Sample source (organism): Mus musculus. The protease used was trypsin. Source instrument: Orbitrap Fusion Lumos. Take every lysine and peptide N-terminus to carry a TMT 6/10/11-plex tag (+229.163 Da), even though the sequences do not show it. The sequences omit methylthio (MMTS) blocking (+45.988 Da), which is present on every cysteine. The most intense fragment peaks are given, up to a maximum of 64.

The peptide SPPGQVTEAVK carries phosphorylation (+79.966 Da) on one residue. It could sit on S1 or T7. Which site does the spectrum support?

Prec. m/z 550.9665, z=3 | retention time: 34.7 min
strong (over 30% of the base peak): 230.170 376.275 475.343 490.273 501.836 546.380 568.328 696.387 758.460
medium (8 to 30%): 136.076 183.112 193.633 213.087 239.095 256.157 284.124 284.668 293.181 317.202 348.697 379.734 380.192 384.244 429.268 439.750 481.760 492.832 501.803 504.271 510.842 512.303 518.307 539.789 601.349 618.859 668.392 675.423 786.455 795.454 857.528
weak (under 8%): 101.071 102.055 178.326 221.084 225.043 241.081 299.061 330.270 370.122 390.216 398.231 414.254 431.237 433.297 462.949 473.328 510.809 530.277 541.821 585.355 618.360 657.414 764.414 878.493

The modification is on T7: SPPGQVT[Phospho]EAVK. For b1 at 317.202, b4 at 568.328 and b5 at 696.387, T7 gives a match and placement on S1 gives none.

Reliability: 99%
Fragment matches: Q immonium = 101.07, E immonium = 102.06, intact tag = 230.17, b1 = 317.20, y1 = 376.28, y5-H3PO4++ = 379.73, int. PPGQ = 380.19, b2 = 414.25, y6-H3PO4++ = 429.27, y2 = 475.34, parent-H3PO4+++ = 518.31, y3 = 546.38, b4 = 568.33, y10-H3PO4++ = 618.86, y4-H2O = 657.41, a5 = 668.39, y4 = 675.42, b5 = 696.39, y5-H3PO4 = 758.46, b6 = 795.45, y6-H3PO4 = 857.53, b7-H3PO4 = 878.49